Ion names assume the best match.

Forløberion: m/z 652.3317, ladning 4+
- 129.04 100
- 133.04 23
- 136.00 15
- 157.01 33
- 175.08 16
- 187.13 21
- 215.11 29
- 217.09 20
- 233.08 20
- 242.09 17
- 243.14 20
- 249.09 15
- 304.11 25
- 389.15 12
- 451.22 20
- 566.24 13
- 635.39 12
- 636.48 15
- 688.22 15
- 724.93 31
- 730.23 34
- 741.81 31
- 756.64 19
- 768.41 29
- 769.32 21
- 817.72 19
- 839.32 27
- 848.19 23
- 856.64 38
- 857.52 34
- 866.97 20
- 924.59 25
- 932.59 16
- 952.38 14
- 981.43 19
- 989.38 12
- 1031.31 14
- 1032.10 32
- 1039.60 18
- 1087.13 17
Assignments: 175.08 [y_1 +R] | 451.22 [y_3 +YL] | 566.24 [y_4 +D] | 768.41 [y_6 +AM] | 839.32 [y_7 +A] | 952.38 [y_8 +L] | 866.97 [y_14 2+] | 924.59 [y_15 2+ +D] | 981.43 [y_16 2+ +L] | 1031.31 [y_17 2+ +T] | 688.22 [y_17 3+] | 817.72 [y_20 3+ +M[+15.9949]LQ] | 157.01 [b_2 +GV] | 304.11 [b_3 +M[+15.9949]] | 129.04 [a_2] | 389.15 [a_4] | 136.00 [imm Y]
Leading candidate: GVM[+15.9949]LQTLDSLWKEHLAAMDYLR
Estimated probability: 99%
Modified residues: oxidation on M3; Monoisotopic mass: 2605.3033 Da; Matched intensity: 45%; Backbone bonds with an ion: 12 of 21; Observed mass: 2605.298 Da; Residues the ladder does not order: G1-V2, L4-Q5, S9-H14, A17-M18, Y20-L21

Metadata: The proteins had been digested by trypsin. For these measurements the instrument was Orbitrap Fusion and fragmentation was done by HCD. Expect fragment mass errors of up to 0.5 m/z.